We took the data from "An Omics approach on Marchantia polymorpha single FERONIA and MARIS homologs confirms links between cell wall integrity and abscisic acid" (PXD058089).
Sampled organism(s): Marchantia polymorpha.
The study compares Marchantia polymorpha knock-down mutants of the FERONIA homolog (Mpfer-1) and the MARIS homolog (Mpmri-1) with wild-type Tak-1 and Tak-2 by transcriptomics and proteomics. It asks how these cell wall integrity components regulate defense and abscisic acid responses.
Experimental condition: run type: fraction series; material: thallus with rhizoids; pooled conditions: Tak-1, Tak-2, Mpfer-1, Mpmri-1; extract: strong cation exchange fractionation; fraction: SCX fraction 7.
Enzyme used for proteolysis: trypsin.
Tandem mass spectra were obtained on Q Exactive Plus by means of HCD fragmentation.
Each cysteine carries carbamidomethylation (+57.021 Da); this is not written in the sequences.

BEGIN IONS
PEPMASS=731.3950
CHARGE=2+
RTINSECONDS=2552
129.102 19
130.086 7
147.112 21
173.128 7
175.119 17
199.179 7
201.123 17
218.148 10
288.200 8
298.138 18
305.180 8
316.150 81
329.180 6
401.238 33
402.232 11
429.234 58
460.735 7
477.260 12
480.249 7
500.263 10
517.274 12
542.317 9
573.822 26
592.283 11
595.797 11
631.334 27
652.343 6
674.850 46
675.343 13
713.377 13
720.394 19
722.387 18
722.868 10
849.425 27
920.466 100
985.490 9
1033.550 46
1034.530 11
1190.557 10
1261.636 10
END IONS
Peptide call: ISDLIAEKDATSAK (prob. 0.99)
Modifications: none
Intensity explained: 81%
Neutral mass: 1460.775 Da
Residues whose order the peaks leave open: K8-D9, A10-T11
Peak labels: 147.112 = y1, 218.148 = y2, 305.180 = y3, 477.260 = y5, 720.394 = y7, 849.425 = y8, 920.466 = y9, 460.735 = y9^2+, 1033.550 = y10, 517.274 = y10^2+, 573.822 = y11^2+, 631.334 = y12^2+, 674.850 = y13^2+, 201.123 = b2, 316.150 = b3, 429.234 = b4, 542.317 = b5, 129.102 = y1-H2O, 130.086 = y1-NH3, 298.138 = b3-H2O, 173.128 = a2, 401.238 = a4, 722.387 = prec-H2O^2+, 722.868 = prec-NH3^2+, 329.180 = int. AEK